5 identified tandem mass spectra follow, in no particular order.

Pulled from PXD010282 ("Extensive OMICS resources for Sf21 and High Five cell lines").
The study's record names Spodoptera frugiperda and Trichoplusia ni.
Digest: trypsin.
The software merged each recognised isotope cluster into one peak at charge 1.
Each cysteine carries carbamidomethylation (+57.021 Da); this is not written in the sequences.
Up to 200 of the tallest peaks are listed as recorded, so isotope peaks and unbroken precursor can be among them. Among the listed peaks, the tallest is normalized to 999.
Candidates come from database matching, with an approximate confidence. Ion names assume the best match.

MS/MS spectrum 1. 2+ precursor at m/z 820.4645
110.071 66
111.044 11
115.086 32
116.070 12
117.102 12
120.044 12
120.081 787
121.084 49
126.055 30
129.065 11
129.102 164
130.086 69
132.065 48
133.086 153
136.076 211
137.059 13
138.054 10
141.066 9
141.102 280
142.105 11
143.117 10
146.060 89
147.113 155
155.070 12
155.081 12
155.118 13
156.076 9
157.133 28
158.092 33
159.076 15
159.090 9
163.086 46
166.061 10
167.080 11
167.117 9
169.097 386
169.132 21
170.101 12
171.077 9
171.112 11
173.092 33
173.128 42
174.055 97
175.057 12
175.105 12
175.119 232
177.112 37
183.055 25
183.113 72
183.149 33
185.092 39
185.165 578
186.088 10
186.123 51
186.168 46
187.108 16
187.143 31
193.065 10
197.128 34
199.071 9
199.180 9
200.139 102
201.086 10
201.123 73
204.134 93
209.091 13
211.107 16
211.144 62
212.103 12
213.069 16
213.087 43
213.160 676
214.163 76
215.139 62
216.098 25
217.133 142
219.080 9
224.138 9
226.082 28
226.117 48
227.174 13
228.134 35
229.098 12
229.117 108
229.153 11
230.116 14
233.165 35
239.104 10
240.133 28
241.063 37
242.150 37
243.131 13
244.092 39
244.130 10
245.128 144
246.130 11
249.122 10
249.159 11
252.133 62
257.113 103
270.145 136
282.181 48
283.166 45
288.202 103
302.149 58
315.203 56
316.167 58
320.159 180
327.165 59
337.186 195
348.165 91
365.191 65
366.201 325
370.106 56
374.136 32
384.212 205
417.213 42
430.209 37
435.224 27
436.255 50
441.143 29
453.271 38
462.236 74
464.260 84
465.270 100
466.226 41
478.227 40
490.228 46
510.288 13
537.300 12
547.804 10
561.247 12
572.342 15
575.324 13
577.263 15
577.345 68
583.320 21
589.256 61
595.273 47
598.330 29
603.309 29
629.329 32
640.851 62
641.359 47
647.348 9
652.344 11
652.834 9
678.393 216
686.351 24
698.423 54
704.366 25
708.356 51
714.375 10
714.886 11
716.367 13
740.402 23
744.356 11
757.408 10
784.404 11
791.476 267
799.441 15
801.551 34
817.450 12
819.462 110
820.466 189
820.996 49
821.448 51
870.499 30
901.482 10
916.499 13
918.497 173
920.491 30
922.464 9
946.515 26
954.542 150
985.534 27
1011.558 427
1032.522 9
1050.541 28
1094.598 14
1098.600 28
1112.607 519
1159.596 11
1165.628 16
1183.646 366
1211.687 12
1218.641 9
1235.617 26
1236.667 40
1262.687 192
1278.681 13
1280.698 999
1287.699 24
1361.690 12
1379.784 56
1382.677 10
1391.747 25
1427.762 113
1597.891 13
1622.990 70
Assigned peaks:
120.081  imm(F)
121.084  imm(F)+i
136.076  imm(Y)
141.066  internal TG-18
141.102  internal PA-28
142.105  internal PA-28+i
155.081  internal AT-18
158.092  y1-17
159.076  internal TG
159.090  imm(W)
169.097  internal PA
170.101  internal PA+i
173.092  internal AT
175.119  y1
185.165  a2
186.168  a2+i
187.143  internal LT-28
197.128  internal LT-18
213.160  b2
214.163  b2+i
215.139  internal LT
217.133  internal FP-28
245.128  internal FP
246.130  internal FP+i
252.133  internal PAT-18
270.145  internal PAT
316.167  internal FPA
327.165  internal PATG
348.165  y2-17
365.191  y2
417.213  internal FPAT
435.224  internal TGYL
464.260  y3
490.228  internal PATGY
547.804  y9-18(2+)
577.345  y4
583.320  y10-18(2+)
603.309  internal PATGYL
640.851  y11(2+)
641.359  y11(2+)+i
678.393  y5
791.476  y6
820.466  p(2+)
954.542  y7
1011.558  y8
1094.598  y9-18
1112.607  y9
1165.628  y10-18
1183.646  y10
1262.687  y11-18
1280.698  y11
1427.762  y12
Best candidate: VLFPATGYLTLVW[Trp->Kynurenin]R (highly likely, 90%)
Elemental formula: C80H122N18O19 | Bond coverage: 12 of 13 | Observed mass: 1638.914 Da

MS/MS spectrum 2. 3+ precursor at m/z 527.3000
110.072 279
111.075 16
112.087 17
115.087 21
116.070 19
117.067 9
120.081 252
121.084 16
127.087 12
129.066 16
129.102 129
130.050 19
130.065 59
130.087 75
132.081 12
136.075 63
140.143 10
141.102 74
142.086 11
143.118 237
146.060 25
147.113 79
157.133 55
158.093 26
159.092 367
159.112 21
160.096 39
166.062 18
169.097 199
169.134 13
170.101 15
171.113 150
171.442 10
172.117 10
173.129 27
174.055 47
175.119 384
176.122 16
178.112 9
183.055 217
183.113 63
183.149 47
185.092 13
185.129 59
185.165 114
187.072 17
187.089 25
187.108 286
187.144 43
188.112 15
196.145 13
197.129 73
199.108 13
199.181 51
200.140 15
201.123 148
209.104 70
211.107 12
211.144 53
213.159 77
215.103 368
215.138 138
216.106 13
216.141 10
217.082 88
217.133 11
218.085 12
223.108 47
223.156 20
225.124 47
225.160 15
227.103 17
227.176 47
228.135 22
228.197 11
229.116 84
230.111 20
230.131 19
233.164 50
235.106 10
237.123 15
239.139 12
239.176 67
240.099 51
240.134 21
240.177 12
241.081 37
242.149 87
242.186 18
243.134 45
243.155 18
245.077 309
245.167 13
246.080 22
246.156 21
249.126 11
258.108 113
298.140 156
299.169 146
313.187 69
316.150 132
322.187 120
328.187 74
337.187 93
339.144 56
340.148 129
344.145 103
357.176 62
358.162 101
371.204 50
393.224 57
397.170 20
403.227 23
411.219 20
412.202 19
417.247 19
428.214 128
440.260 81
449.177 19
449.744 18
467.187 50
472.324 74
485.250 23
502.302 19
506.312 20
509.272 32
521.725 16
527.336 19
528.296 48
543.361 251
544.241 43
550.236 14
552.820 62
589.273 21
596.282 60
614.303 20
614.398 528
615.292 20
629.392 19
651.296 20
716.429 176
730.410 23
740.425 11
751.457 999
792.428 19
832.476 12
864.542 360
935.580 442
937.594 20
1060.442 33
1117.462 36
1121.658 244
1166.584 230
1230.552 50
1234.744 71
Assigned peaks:
110.072  imm(H)
111.075  imm(H)+i
112.087  imm(R-17)
157.133  internal AL-28
158.093  y1-17
159.092  imm(W)
160.096  imm(W)+i
175.119  y1
176.122  y1+i
185.129  internal AL
187.108  a2
188.112  a2+i
199.181  internal LL-28
209.104  internal HA
215.103  b2
215.138  internal EL-28
216.106  b2+i
216.141  internal EL-28+i
217.082  internal DE-28
218.085  internal DE-28+i
225.124  internal EL-18
227.176  internal LL
243.134  internal EL
245.077  internal DE
246.080  internal DE+i
246.156  y2
316.150  a3
322.187  internal ALH
340.148  internal DEL-18
344.145  b3
358.162  internal DEL
393.224  internal ALHA
472.324  y4
543.361  y5
544.241  internal DELW
552.820  y10-17(2+)
614.398  y6
751.457  y7
864.542  y8
935.580  y9
1121.658  y10
1234.744  y11
Best candidate: VDELWALHAALLAR with an M+2 precursor (almost certain, 99%)
Elemental formula: C73H116N20O19 | Bond coverage: 11 of 13 | Observed mass: 1578.878 Da (M+2 peak)

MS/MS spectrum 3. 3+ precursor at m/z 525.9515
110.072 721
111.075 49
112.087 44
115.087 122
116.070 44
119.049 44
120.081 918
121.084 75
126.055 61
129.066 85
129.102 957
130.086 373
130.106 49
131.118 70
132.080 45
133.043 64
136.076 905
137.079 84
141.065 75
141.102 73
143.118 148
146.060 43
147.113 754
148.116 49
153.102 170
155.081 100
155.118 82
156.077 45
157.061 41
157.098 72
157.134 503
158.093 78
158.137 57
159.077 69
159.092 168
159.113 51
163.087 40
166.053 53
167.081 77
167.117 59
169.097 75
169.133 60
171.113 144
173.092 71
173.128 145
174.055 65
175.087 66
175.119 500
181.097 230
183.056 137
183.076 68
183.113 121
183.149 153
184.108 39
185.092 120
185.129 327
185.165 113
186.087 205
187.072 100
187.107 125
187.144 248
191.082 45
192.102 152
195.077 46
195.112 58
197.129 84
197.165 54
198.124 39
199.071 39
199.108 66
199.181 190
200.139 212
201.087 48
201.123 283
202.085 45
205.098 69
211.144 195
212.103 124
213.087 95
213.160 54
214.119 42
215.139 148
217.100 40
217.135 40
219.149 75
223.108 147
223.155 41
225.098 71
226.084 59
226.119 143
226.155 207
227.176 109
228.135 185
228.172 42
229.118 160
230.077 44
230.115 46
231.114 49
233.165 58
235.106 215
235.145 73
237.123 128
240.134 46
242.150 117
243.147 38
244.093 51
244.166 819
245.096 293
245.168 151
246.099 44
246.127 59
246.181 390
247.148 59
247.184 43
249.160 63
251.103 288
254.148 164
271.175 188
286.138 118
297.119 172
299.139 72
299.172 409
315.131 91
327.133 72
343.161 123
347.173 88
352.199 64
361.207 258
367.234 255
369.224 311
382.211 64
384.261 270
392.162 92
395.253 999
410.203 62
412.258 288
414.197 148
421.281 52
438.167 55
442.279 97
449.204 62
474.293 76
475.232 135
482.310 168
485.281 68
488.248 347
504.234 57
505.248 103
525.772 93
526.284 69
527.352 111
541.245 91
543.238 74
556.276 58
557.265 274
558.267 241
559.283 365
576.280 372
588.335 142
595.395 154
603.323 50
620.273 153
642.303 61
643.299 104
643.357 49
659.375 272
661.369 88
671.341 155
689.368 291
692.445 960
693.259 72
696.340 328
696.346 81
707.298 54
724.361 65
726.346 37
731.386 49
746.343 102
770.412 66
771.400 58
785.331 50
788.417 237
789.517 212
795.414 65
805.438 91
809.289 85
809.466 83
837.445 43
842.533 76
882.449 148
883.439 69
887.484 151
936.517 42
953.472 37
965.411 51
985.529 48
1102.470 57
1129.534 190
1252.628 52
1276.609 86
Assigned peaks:
129.102  y1-18
130.086  y1-17
130.106  y1-18+i
147.113  y1
148.116  y1+i
159.092  imm(W)
228.172  y2-18
229.118  b3-18(2+)
246.181  y2
247.184  y2+i
347.173  b2
361.207  y3
474.293  y4
475.232  b3
576.280  b4
588.335  y5
659.375  y6
661.369  a5
689.368  b5
770.412  b6-18
771.400  b6-17
887.484  y8
Best candidate: KW[Dioxidation]QTLVEANIDVK (highly likely, 85%)
Elemental formula: C70H114N18O23 | Bond coverage: 10 of 12 | Observed mass: 1574.833 Da

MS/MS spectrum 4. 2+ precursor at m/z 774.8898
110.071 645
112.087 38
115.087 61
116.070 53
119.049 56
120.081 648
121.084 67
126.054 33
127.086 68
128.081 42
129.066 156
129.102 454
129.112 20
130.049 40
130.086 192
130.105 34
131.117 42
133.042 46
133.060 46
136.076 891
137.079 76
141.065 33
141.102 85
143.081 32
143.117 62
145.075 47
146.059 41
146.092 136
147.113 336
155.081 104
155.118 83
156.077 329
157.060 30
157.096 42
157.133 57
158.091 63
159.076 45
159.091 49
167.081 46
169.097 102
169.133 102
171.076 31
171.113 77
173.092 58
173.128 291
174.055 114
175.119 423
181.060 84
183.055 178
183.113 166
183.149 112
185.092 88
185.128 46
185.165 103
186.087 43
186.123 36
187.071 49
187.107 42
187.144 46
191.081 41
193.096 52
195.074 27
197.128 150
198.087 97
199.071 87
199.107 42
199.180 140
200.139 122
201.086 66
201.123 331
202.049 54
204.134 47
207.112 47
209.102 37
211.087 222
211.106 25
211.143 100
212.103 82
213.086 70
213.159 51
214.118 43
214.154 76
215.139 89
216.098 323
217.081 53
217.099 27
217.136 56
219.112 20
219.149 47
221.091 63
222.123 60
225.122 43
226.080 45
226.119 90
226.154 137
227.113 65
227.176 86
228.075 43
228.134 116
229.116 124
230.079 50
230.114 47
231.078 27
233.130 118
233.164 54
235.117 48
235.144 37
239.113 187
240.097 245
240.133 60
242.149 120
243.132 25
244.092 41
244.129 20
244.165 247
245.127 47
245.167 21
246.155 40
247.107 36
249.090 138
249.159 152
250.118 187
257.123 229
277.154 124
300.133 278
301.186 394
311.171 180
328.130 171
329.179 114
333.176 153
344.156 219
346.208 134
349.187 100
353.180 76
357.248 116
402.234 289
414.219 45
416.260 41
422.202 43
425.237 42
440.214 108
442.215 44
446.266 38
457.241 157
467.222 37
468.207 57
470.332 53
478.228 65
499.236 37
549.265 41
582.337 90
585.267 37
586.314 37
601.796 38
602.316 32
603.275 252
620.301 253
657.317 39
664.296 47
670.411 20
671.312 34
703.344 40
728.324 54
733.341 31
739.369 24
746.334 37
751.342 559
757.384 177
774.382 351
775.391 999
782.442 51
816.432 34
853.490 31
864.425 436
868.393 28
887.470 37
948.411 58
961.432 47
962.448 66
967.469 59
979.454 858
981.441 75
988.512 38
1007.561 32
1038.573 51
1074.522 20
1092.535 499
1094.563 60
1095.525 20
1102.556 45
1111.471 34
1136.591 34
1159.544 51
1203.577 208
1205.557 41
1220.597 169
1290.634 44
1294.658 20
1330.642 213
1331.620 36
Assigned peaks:
129.102  y1-18
130.086  y1-17
147.113  y1
159.091  imm(W)
173.128  a2
183.113  b2-18
201.123  b2
226.154  y2-18
244.165  y2
245.167  y2+i
301.186  y3
311.171  b3-18
329.179  b3
344.156  internal SQQ
402.234  y4
440.214  b4-17
457.241  b4
601.796  y10-18(2+)
603.275  y5-17
620.301  y5
751.342  y6
864.425  y7
979.454  y8
1074.522  y9-18
1092.535  y9
1203.577  y10-17
1220.597  y10
1330.642  y11-18
1331.620  y11-17
Best candidate: LSQQIDIMW[Dioxidation]TGPK (highly likely, 90%)
Elemental formula: C68H109N17O22S | Bond coverage: 11 of 12 | Observed mass: 1547.765 Da

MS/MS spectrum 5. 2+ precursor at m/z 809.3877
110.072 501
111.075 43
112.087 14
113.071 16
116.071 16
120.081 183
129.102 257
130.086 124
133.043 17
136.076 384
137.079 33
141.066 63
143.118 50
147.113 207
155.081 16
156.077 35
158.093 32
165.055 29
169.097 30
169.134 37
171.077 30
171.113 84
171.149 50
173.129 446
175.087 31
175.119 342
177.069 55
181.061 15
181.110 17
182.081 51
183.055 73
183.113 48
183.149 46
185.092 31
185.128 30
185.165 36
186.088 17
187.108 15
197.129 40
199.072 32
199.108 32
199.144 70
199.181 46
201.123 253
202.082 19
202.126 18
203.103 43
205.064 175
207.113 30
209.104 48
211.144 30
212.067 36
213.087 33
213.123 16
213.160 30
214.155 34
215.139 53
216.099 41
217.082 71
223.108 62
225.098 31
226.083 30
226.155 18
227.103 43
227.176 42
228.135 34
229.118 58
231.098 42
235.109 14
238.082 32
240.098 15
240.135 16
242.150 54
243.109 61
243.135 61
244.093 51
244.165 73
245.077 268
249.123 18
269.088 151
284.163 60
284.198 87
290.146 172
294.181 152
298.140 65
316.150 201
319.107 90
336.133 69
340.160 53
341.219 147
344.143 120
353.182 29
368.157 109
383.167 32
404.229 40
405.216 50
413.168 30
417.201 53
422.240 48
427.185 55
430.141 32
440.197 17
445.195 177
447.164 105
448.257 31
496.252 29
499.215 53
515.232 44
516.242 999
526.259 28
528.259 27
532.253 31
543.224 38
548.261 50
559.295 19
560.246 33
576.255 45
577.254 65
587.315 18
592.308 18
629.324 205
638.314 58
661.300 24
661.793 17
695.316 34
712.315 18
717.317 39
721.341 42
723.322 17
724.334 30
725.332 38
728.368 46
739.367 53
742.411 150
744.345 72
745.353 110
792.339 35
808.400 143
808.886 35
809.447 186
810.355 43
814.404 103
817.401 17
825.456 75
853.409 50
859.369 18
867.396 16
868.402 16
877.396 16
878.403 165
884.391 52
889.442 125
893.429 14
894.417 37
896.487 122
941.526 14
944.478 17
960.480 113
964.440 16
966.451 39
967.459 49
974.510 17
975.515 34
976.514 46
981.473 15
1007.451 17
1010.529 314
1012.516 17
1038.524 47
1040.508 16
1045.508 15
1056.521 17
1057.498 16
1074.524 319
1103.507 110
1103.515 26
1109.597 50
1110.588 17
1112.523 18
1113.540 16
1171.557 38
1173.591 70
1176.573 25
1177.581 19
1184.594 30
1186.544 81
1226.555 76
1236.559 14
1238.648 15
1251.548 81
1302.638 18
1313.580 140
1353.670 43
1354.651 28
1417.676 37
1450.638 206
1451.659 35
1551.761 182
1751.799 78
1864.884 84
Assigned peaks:
112.087  imm(R-17)
158.093  y1-17
173.129  a2
175.119  y1
183.113  b2-18
201.123  b2
202.126  b2+i
290.146  y2
298.140  b3-18
316.150  b3
344.143  internal DEV
417.201  a4
427.185  b4-18
445.195  b4
499.215  y4-17
516.242  y4
629.324  y5
712.315  b7-17
742.411  y6
889.442  y7
896.487  y8-64
960.480  y8
1010.529  y9-64
1056.521  y9-18
1057.498  y9-17
1074.524  y9
1109.597  y10-64
1173.591  y10
1302.638  y11
1353.670  y12-64
1417.676  y12
Best candidate: SIDEVNAM[Oxidation]LLPEDR (highly likely, 90%)
Elemental formula: C67H112N18O26S | Bond coverage: 11 of 13 | Observed mass: 1616.761 Da